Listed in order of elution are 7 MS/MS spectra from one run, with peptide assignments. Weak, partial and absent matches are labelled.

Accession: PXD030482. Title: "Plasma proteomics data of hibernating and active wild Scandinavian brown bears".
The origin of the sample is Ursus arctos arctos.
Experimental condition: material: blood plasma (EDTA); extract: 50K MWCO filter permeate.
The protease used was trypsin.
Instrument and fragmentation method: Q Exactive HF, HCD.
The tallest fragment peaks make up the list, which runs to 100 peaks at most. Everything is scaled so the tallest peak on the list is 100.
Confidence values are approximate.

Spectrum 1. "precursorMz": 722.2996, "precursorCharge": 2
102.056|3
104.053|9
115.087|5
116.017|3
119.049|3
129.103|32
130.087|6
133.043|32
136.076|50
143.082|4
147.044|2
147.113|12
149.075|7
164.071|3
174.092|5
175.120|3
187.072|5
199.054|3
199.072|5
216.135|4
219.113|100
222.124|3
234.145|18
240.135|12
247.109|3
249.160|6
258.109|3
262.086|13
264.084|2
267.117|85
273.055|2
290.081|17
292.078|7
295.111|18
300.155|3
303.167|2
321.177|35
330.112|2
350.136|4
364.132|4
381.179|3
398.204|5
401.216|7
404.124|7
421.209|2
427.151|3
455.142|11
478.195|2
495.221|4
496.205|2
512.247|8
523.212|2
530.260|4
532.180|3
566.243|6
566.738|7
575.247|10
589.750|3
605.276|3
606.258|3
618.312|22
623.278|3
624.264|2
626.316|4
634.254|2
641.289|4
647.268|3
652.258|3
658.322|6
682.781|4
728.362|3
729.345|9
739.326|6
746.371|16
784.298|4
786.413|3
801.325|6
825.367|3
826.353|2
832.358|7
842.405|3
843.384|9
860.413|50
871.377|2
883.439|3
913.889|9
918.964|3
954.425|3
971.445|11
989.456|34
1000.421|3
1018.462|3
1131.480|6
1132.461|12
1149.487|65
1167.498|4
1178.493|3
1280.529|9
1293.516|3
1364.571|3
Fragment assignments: 147.113 = y1; 234.145 = y2; 321.177 = y3; 618.312 = y6; 746.371 = y7; 860.413 = y8; 989.456 = y9; 1149.487 = y10; 575.247 = y10++; 1280.529 = y11; 295.111 = b2; 455.142 = b3; 129.103 = y1-H2O; 130.087 = y1-NH3; 216.135 = y2-H2O; 303.167 = y3-H2O; 728.362 = y7-H2O; 729.345 = y7-NH3; 842.405 = y8-H2O; 843.384 = y8-NH3; 971.445 = y9-H2O; 1131.480 = y10-H2O; 1132.461 = y10-NH3; 566.243 = y10-H2O++; 566.738 = y10-NH3++; 267.117 = a2; 427.151 = a3; 262.086 = int C(+57.02)E-CO; 264.084 = int MC(+57.02)-CO; 290.081 = int C(+57.02)E; 292.078 = int MC(+57.02); 404.124 = int C(+57.02)EN; 532.180 = int C(+57.02)ENQ; 102.056 = immonium E; 104.053 = immonium M; 133.043 = immonium C(cam); 136.076 = immonium Y
Leading candidate: YMC(+57.02)ENQD(-18.01)SISSK
Est. probability: 0.45
Not ruled out: YMC(+57.02)ENQDS(-18.01)ISSK (0.40)
These differ only in where the modification sits.

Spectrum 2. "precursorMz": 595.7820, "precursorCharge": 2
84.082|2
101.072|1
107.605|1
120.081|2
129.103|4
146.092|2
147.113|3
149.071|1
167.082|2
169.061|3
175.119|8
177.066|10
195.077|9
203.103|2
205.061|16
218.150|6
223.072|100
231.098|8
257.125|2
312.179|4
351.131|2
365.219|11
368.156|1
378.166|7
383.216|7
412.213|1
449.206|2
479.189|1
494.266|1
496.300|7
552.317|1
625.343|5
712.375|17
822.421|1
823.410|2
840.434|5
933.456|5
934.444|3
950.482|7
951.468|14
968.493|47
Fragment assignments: 175.119 = y1; 312.179 = y2; 383.216 = y3; 496.300 = y4; 625.343 = y5; 712.375 = y6; 840.434 = y7; 968.493 = y8; 223.072 = b2; 351.131 = b3; 479.189 = b4; 822.421 = y7-H2O; 823.410 = y7-NH3; 950.482 = y8-H2O; 951.468 = y8-NH3; 205.061 = b2-H2O; 195.077 = a2; 257.125 = int QQ; 101.072 = immonium Q
Leading candidate: EAQQSEIAHR + a sodium ion in place of a proton (+21.982 Da) (site open)
Est. probability: 0.90

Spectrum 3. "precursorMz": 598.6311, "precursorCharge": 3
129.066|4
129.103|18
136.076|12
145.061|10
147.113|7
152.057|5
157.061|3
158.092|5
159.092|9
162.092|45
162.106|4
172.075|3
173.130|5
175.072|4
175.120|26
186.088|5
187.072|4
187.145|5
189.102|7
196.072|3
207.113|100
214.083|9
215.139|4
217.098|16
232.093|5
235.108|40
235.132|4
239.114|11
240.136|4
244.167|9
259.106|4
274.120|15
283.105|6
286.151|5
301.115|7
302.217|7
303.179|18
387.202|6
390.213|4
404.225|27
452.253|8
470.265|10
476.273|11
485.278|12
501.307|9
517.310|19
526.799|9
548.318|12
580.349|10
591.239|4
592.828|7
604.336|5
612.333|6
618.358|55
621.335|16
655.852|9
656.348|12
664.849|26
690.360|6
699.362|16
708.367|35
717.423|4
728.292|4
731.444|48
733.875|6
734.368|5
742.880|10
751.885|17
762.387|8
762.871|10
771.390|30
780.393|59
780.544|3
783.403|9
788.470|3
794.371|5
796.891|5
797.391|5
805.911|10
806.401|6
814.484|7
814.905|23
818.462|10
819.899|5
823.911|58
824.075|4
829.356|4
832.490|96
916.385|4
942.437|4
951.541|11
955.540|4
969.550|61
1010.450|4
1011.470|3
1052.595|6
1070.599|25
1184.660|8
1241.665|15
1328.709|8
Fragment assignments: -
Leading candidate: none found

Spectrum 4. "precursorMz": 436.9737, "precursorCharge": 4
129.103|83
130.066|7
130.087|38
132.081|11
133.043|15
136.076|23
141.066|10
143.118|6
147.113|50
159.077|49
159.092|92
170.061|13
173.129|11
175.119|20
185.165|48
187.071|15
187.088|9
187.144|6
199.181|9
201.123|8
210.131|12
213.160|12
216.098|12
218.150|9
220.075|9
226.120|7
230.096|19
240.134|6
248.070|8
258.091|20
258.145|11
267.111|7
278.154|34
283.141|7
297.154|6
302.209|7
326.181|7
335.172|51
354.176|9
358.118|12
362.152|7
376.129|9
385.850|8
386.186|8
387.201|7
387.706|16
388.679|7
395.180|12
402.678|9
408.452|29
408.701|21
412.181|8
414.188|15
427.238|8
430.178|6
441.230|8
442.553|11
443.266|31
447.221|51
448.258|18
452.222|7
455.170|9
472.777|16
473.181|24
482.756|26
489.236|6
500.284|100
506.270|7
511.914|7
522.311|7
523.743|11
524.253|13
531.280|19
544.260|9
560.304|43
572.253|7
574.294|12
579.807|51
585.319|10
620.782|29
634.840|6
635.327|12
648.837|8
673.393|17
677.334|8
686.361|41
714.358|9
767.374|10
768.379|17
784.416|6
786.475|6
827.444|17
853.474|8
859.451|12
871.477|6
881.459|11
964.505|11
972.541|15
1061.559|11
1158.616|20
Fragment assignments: 147.113 = y1; 278.154 = y2; 448.258 = y4; 585.319 = y5; 714.358 = y6; 827.444 = y7; 964.505 = y8; 482.756 = y8++; 1061.559 = y9; 531.280 = y9++; 1158.616 = y10; 579.807 = y10++; 767.374 = y13++; 511.914 = y13+++; 544.260 = y14+++; 408.452 = y14++++; 677.334 = b12++; 129.103 = y1-H2O; 130.087 = y1-NH3; 634.840 = y11-H2O++; 635.327 = y11-NH3++; 358.118 = int C(+57.02)SQ-H2O; 376.129 = int C(+57.02)SQ; 473.181 = int PC(+57.02)SQ; 133.043 = immonium C(cam); 408.701 = y14++++ isotope
Leading candidate: IPC(+57.02)SQPPHIEHGIMK via the M+1 peak
Est. probability: 0.99
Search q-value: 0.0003
Residues the ladder does not order: C3-Q5

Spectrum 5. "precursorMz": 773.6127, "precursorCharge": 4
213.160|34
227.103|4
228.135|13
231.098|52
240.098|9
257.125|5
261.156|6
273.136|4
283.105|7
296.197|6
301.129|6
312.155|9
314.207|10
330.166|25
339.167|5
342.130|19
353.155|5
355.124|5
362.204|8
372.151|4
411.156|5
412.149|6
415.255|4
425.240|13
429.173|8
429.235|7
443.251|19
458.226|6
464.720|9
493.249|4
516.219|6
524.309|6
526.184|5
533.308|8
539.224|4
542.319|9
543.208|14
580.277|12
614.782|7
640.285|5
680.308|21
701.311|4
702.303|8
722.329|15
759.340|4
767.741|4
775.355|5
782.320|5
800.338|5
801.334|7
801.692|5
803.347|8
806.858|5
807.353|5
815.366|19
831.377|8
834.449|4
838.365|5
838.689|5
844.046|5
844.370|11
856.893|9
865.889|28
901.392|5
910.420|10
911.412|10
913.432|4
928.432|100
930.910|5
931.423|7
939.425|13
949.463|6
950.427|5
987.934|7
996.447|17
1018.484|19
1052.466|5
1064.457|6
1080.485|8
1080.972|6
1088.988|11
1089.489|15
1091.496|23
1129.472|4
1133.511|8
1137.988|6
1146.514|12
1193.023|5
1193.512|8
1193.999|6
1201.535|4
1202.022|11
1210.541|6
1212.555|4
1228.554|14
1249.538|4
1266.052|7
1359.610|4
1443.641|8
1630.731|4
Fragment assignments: 261.156 = y2; 362.204 = y3; 493.249 = y4; 580.277 = y5; 831.377 = y8; 928.432 = y9; 464.720 = y9++; 1091.496 = y10; 1228.554 = y11; 614.782 = y11++; 1443.641 = y13; 722.329 = y13++; 815.366 = y14++; 865.889 = y15++; 939.425 = y16++; 996.447 = y17++; 1088.988 = y19++; 1210.541 = y21++; 807.353 = y21+++; 213.160 = b2; 314.207 = b3; 443.251 = b4; 542.319 = b5; 910.420 = y9-H2O; 911.412 = y9-NH3; 806.858 = y14-NH3++; 856.893 = y15-H2O++; 930.910 = y16-NH3++; 987.934 = y17-NH3++; 1137.988 = y20-NH3++; 1201.535 = y21-H2O++; 1202.022 = y21-NH3++; 1266.052 = y22-NH3++; 296.197 = b3-H2O; 425.240 = b4-H2O; 524.309 = b5-H2O; 415.255 = a4; 228.135 = int VQ; 231.098 = int TE; 257.125 = int QQ; 273.136 = int HY-CO; 301.129 = int HY; 312.155 = int VTE-H2O; 330.166 = int VTE; 353.155 = int SQH; 372.151 = int QQD; 429.173 = int QQDG; 429.235 = int VTEV; 458.226 = int TEVQ; 516.219 = int SQHY; 1089.489 = y19++ isotope
Leading candidate: IVTEVQQDGQNFTWSQHYPGGHSMTNK via the M+2 peak
Est. probability: 0.99
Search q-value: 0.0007
Residues the ladder does not order: I1-V2, Q7-D8, G9-Q10, S15-Q16, G20-H22, N26-K27

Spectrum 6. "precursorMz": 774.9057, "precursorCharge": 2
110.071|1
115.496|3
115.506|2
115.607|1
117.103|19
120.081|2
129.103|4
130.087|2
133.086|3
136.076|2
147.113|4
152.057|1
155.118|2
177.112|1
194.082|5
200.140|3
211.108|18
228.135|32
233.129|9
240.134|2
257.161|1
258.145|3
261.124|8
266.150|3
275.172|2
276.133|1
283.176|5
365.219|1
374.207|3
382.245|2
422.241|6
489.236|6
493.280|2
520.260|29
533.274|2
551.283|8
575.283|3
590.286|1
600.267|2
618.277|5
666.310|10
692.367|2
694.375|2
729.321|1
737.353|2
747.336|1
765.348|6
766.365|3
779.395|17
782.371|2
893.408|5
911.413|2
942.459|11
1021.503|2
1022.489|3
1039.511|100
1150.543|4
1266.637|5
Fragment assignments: 147.113 = y1; 275.172 = y2; 422.241 = y3; 551.283 = y4; 666.310 = y5; 779.395 = y6; 942.459 = y7; 1039.511 = y8; 520.260 = y8++; 1266.637 = y10; 283.176 = b2; 382.245 = b3; 129.103 = y1-H2O; 130.087 = y1-NH3; 257.161 = y2-H2O; 258.145 = y2-NH3; 533.274 = y4-H2O; 1021.503 = y8-H2O; 1022.489 = y8-NH3; 1150.543 = y9-NH3; 575.283 = y9-H2O++; 266.150 = b2-NH3; 365.219 = b3-NH3; 493.280 = b4-NH3; 200.140 = int VQ-CO; 228.135 = int VQ; 233.129 = int PY-CO; 261.124 = int PY; 276.133 = int FQ; 374.207 = int PYL; 489.236 = int PYLD; 618.277 = int PYLDE; 765.348 = int PYLDEF; 120.081 = immonium F; 136.076 = immonium Y
Leading candidate: (+26.02)-QKVQPYLDEFQK
Est. probability: 0.55
Not ruled out: another sequence or form (0.45)

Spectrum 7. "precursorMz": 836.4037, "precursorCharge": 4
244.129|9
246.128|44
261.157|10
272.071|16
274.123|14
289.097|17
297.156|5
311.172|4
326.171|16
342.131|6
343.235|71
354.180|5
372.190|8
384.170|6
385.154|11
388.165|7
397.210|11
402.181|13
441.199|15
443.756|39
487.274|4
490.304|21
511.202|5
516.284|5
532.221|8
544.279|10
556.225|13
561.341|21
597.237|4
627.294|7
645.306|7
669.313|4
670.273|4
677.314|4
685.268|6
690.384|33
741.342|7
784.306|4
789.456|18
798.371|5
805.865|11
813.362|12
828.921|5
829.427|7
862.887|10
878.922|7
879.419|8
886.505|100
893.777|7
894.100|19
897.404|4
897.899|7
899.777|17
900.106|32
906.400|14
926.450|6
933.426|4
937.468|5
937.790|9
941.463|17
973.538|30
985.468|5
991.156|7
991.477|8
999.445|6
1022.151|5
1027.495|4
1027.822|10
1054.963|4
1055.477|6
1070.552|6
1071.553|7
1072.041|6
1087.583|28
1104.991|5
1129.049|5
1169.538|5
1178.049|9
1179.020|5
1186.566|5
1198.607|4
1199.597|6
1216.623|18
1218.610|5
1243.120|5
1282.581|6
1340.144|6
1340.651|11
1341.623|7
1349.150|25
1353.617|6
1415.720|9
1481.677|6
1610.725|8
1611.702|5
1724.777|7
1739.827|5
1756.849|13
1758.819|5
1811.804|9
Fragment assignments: 343.235 = y3; 490.304 = y4; 561.341 = y5; 690.384 = y6; 789.456 = y7; 886.505 = y8; 443.756 = y8++; 973.538 = y9; 487.274 = y9++; 1087.583 = y10; 1216.623 = y11; 1415.720 = y13; 1756.849 = y16; 878.922 = y16++; 1071.553 = y19++; 1129.049 = y20++; 1186.566 = y21++; 1243.120 = y22++; 1349.150 = y24++; 899.777 = y24+++; 937.468 = y25+++; 244.129 = b3; 372.190 = b4; 532.221 = b5; 645.306 = b6; 1070.552 = y10-NH3; 1198.607 = y11-H2O; 1199.597 = y11-NH3; 1739.827 = y16-NH3; 1178.049 = y21-NH3++; 1340.144 = y24-H2O++; 1340.651 = y24-NH3++; 354.180 = b4-H2O; 627.294 = b6-H2O; 1054.963 = b19-NH3++; 246.128 = int C(+57.02)L-CO; 274.123 = int C(+57.02)L; 289.097 = int QC(+57.02); 326.171 = int LPD; 342.131 = int PED; 388.165 = int VQC(+57.02); 397.210 = int PVEA; 402.181 = int QC(+57.02)L; 441.199 = int PDLD; 544.279 = int PVEAF; 556.225 = int PDLDD; 670.273 = int PEDAQE; 685.268 = int PDLDDE; 879.419 = y16++ isotope; 900.106 = y24+++ isotope
Leading candidate: GSVQC(+57.02)LPDLDDEKKPEDAQENSPVEAFPVK via the M+1 peak
Est. probability: 0.99
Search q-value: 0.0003
Residues the ladder does not order: G1-V3, P7-D8, E12-K14, P15-D17, A18-Q19, P28-K30